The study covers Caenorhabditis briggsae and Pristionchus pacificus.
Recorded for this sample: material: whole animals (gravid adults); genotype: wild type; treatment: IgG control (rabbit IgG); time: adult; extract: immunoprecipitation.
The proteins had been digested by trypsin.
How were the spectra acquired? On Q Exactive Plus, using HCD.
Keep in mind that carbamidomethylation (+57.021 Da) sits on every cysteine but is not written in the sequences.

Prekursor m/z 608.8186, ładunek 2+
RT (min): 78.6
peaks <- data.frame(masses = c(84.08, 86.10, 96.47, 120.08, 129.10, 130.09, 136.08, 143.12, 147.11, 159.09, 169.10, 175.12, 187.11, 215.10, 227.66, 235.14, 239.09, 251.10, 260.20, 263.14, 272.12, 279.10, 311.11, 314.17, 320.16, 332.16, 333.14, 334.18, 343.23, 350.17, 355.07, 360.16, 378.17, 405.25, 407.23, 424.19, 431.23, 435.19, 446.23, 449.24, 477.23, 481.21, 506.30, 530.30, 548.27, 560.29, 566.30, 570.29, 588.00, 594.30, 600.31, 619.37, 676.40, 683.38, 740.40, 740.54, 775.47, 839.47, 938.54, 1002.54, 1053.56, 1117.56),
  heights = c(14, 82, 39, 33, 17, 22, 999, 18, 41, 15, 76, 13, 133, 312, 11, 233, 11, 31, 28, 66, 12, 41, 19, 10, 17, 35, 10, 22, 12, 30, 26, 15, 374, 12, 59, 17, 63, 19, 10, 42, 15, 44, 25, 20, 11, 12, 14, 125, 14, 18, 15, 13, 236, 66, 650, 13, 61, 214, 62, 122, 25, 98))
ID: VDYVGLYM[Oxidation]IK - 0.99
Elemental formula: C57H89N11O16S | Matched intensity: 90% | Bond coverage: 9 of 9 | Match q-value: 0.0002 | Protein: Uncharacterized protein (WBGene00104946, A0A8R1YFW3) | Measured neutral mass: 1215.623 Da | Order not shown by the fragments: none
Assigned peaks: 84.08 (K-NH3 immonium) | 86.10 (L/I immonium) | 129.10 (y1-H2O) | 130.09 (y1-NH3) | 136.08 (Y immonium) | 147.11 (y1) | 187.11 (a2) | 215.10 (b2) | 235.14 (int YV-CO) | 251.10 (int DY-CO) | 260.20 (y2) | 263.14 (int YV) | 279.10 (int DY) | 311.11 (int YM[Oxidation]) | 320.16 (int YVG) | 334.18 (int GLY) | 343.23 (y3-CH4SO) | 350.17 (a3) | 360.16 (b3-H2O) | 378.17 (b3) | 407.23 (y3) | 424.19 (int LYM[Oxidation]) | 435.19 (int DYVG) | 449.24 (a4) | 477.23 (b4) | 481.21 (int GLYM[Oxidation]) | 506.30 (y4-CH4SO) | 570.29 (y4) | 600.31 (precursor-NH3^2) | 676.40 (y6-CH4SO) | 683.38 (y5) | 740.40 (y6) | 775.47 (y7-CH4SO) | 839.47 (y7) | 938.54 (y8-CH4SO) | 1002.54 (y8) | 1053.56 (y9-CH4SO) | 1117.56 (y9)